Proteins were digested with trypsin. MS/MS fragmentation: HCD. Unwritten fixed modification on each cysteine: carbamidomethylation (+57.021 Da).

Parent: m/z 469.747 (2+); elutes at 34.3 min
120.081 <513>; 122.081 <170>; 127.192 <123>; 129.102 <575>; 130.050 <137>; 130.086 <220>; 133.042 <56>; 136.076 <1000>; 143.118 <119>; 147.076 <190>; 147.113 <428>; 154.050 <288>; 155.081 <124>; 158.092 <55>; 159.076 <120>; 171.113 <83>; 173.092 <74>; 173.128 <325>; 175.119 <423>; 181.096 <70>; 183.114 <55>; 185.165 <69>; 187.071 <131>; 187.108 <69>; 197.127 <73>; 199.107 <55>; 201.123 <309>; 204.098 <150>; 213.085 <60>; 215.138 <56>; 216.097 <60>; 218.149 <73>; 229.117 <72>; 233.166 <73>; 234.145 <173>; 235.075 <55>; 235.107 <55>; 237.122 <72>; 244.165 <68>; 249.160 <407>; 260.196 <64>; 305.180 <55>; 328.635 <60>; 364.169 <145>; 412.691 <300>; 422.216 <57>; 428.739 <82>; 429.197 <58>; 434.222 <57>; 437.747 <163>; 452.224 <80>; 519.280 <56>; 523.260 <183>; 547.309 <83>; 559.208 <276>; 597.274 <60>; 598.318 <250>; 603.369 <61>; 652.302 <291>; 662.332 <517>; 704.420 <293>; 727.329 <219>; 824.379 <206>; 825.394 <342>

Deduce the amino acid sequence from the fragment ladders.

Since the precursor at m/z 469.747 has charge 2+, its neutral mass is 937.479 Da.

y ions in order from the C-terminus, measured from water plus a proton (19.018):
y1 147.113: +128.095 = K
y2 234.145: +87.032 = S
y3 305.180: +71.035 = A
y4 434.222: +129.042 = E
y5 547.309: +113.087 = L/I
y6 662.332: +115.023 = D
y7 825.394: +163.062 = Y
The last y ion falls 113.09 short of MH+, which corresponds to L/I

The match is LYDIEASK (calculated mass 937.476 Da). The ladders do not distinguish L from I.

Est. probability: 0.99
Peak assignments: y1+ +K at 147.11; y2+ +S at 234.15; y3+ +A at 305.18; y4+ +E at 434.22; y5+ +I at 547.31; y6+ +D at 662.33; y7+ +Y at 825.39; y1-H2O+ at 129.10; y1-NH3+ at 130.09; a2+ at 249.16; int(DIEA) at 429.20; imm. Y at 136.08